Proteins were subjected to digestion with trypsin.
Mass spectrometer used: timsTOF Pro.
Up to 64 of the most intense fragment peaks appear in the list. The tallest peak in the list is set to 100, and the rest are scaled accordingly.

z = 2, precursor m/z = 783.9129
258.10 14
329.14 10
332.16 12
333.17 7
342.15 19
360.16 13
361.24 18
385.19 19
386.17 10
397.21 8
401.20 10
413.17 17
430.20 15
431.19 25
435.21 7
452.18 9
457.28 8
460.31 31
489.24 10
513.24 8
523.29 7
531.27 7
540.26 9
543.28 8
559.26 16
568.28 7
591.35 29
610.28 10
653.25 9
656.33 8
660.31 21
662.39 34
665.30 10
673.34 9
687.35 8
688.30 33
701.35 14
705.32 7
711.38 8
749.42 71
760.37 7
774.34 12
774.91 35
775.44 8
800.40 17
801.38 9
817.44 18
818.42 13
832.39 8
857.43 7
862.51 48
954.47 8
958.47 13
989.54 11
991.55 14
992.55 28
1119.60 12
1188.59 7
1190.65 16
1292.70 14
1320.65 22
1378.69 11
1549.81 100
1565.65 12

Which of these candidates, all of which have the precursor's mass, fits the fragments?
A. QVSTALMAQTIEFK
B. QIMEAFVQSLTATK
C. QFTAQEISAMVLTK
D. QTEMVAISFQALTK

C.

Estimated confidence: 99%
Peak assignments: 749.42 (y7+) | 862.51 (y8+) | 774.91 (p-H2O++) | 662.39 (y6+) | 688.30 (b6-NH3+) | 460.31 (y4+) | 591.35 (y5+) | 431.19 (b4-NH3+) | 361.24 (y3+) | 800.40 (b7-H2O+) | 1190.65 (y11+) | 991.55 (y9+) | 360.16 (b3-NH3+) | 958.47 (b9-H2O+) | 1119.60 (y10+) | 801.38 (b7-NH3+) | 711.38 (y13-NH3++) | 705.32 (b6+)